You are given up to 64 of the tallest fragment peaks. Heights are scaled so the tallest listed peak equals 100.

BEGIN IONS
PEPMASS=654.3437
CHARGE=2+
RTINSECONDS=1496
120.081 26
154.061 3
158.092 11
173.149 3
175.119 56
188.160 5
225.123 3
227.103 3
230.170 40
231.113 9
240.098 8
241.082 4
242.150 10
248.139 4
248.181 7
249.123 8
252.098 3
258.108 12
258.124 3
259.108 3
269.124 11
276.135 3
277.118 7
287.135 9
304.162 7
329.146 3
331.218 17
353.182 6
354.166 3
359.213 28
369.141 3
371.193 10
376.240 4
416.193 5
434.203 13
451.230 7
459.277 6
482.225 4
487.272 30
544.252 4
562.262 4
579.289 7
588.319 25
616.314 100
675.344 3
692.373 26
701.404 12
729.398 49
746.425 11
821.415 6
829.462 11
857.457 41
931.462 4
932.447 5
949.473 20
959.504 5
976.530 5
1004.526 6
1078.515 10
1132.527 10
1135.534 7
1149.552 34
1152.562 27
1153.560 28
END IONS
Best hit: (tmt)-EQELQFER
Confidence: almost certain
PTMs: a TMT 6/10/11-plex tag on the N-terminus; Chemical formula: C54[13C]4H91N14[15N]O19; Monoisotopic mass: 1306.6720 Da; Error: +0.6 ppm; Explained intensity: 75%; Backbone bonds with an ion: 7 of 7; Taxon: Rattus norvegicus; Observed mass: 1306.673 Da; Residues the ladder does not order: none
Marked peaks: y1 = 175.12, y2 = 304.16, y3 = 451.23, y4 = 579.29, y5 = 692.37, y6 = 821.42, y7 = 949.47, b1 = 359.21, b2 = 487.27, b3 = 616.31, b4 = 729.40, b5 = 857.46, b6 = 1004.53, y1-NH3 = 158.09, y2-NH3 = 287.14, y3-NH3 = 434.20, y4-NH3 = 562.26, y5-NH3 = 675.34, y7-H2O = 931.46, y7-NH3 = 932.45, a1 = 331.22, a2 = 459.28, a3 = 588.32, a4 = 701.40, a5 = 829.46, a6 = 976.53, int QE-H2O = 240.10, int LQ = 242.15, int QF-CO = 248.14, int FE-CO = 249.12, int QE = 258.11, int FE-H2O = 259.11, int QF = 276.14, int FE = 277.12, int QEL-H2O = 353.18, int QEL = 371.19, imm. F = 120.08, tag ion = 230.17

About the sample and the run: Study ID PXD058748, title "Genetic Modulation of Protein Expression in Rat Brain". Sample organism: Rattus norvegicus. Sample conditions: material: whole brain. Digestion enzyme: trypsin. Spectra were acquired by HCD fragmentation; the instrument was Orbitrap Fusion.